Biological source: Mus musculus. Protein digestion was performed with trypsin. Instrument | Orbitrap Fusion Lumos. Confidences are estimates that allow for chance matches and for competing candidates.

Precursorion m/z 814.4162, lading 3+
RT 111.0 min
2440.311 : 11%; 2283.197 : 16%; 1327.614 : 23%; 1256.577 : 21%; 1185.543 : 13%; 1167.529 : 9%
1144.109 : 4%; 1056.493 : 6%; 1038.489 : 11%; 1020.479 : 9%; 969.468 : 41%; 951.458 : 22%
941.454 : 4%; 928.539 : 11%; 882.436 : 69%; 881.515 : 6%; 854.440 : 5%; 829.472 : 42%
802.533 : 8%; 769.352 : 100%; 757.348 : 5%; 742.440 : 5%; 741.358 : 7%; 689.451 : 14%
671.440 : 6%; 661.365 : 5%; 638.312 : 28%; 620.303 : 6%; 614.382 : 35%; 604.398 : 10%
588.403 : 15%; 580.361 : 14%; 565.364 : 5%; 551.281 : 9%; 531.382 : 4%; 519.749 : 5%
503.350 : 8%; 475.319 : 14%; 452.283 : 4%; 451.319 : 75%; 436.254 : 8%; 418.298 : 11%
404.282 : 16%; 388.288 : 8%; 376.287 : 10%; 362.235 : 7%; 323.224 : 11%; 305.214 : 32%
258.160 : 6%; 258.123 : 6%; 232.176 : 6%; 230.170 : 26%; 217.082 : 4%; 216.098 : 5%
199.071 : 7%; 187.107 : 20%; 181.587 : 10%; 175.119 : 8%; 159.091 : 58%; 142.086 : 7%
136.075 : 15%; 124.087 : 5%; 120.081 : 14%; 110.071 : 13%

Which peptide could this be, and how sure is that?
[+304.2071]-MDSMLSSEAAWVSQYK[+304.2071], firm, 99%

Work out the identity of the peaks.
{"b4": 769.352, "y1": 451.319, "b5": 882.436, "imm(W)": 159.091, "y4": 829.472, "b6": 969.468, "y2": 614.382, "intact tag": 305.214, "b3": 638.312, "b10": 1327.614, "b6-H2O": 951.458, "b9": 1256.577, "internal VS": 187.107, "imm(Y)": 136.075, "b8": 1185.543, "y5": 928.539, "b7-H2O": 1038.489, "b8-H2O": 1167.529, "b2": 551.281, "b1": 436.254, "internal SE-H2O": 199.071, "a4": 741.358, "b3-H2O": 620.303, "internal AW": 258.123, "b7": 1056.493, "internal SQ": 216.098, "a5": 854.440, "y3": 742.440, "internal SE": 217.082}

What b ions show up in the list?
b1, b2, b3, b4, b5, b6, b7, b8, b9 and b10.

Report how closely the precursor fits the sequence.
Using the theoretical m/z of 814.4161, one obtains an error of +0.2 ppm.